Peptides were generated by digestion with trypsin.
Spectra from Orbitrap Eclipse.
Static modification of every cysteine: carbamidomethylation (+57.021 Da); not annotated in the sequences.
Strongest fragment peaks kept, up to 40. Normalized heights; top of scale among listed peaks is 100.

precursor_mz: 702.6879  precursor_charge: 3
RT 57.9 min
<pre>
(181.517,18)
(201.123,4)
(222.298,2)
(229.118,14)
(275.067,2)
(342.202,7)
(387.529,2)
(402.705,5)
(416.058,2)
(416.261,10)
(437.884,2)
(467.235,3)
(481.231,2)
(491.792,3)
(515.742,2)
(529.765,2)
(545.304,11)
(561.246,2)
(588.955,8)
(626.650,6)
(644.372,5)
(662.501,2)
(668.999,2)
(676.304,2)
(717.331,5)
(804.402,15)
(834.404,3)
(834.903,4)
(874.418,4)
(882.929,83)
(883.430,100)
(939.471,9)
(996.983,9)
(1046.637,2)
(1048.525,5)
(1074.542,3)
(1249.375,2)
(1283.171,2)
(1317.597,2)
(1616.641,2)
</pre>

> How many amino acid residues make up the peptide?
The peptide is 18 residues long.

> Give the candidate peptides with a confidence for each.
{"IDIPANRYDMLCVEGIAR": "confident, 99%"}

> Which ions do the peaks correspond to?
a2 (201.12), b2 (229.12), b3 (342.20), y7²⁺ (402.71), y4 (416.26), b9²⁺ (529.77), y5 (545.30), y15³⁺ (588.96), y16³⁺ (626.65), y6 (644.37), internal-PANRYD (717.33), y7 (804.40), y14²⁺ (834.40), y14²⁺ 13C (834.90), b15²⁺ (874.42), y15²⁺ (882.93), y15²⁺ 13C (883.43), y16²⁺ (939.47), y17²⁺ (996.98), y9 (1048.53)